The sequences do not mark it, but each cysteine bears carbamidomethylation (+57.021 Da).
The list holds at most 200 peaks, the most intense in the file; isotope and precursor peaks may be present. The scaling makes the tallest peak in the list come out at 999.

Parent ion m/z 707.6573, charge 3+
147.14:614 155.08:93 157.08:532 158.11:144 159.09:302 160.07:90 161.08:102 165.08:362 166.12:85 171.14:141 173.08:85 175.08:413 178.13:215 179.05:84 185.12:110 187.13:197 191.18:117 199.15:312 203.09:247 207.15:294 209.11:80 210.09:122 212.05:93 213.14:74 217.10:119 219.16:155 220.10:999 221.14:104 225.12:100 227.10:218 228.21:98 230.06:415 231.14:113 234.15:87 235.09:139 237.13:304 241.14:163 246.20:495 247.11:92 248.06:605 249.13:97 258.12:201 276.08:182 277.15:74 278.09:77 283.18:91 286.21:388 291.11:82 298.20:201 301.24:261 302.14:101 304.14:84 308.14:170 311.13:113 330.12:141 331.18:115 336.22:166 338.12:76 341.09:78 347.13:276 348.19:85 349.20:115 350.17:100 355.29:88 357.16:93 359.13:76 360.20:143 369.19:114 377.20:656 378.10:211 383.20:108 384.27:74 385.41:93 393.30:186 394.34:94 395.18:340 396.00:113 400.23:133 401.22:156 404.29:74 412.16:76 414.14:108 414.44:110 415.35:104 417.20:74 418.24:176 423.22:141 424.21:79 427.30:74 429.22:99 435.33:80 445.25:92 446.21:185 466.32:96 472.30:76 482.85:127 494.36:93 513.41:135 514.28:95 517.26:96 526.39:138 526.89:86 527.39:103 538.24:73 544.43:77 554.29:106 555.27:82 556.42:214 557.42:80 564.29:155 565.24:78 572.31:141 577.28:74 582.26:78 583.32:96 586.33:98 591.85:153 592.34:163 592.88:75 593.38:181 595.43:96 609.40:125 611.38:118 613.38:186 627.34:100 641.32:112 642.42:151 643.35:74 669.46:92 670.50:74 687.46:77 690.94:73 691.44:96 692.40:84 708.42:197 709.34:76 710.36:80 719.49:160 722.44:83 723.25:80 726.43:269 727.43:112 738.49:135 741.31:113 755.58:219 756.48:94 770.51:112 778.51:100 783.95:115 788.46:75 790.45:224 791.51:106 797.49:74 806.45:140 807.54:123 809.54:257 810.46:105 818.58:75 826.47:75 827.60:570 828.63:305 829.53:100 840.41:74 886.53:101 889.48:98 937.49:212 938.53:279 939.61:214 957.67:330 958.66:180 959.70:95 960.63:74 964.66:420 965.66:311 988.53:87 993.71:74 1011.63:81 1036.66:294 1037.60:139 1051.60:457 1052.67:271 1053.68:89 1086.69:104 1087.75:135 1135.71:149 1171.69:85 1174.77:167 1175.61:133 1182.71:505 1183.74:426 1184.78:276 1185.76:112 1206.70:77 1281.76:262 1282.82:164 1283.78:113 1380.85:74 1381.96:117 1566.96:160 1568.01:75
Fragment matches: 147.14: y(1) +K, 246.20: y(2) +V, 393.30: y(3) +F, 556.42: y(4) +Y, 669.46: y(5) +L, 770.51: y(6) +T, 827.60: y(7) +G, 964.66: y(8) +H, 1051.60: y(9) +S, 526.39: y(9)²⁺, 1182.71: y(10) +M, 591.85: y(10)²⁺, 1281.76: y(11) +V, 1380.85: y(12) +V, 690.94: y(12)²⁺, 726.43: y(13)²⁺ +A, 937.49: y(16)²⁺ +FCN(deam), 248.06: b(2) +CS, 395.18: b(3) +F, 741.31: b(6) +CN(deam)A, 840.41: b(7) +V, 938.53: b(16)²⁺, 230.06: b(2)-H2O, 377.20: b(3)-H2O, 220.10: a(2), 378.10: b(3)-H2O M+1, 396.00: b(3) M+1, 557.42: y(4) M+1, 828.63: y(7) M+1, 965.66: y(8) M+1, 1052.67: y(9) M+1, 1183.74: y(10) M+1, 1282.82: y(11) M+1
Putative peptide: CSFCN(deam)AVVMSHGTLYFVK
How sure: firm
Alternative assignments: none close
Chemical formula: C94H141N23O27S3
Monoisotopic mass: 2119.9529 Da
Explained intensity: 32%
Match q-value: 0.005
Neutral mass: 2119.950 Da
Stretches of unproven order: C1-S2, C4-N5

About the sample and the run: Protease used: trypsin. Precursor fragmentation: HCD. Fragment masses are of low resolution, good to about 0.5 m/z.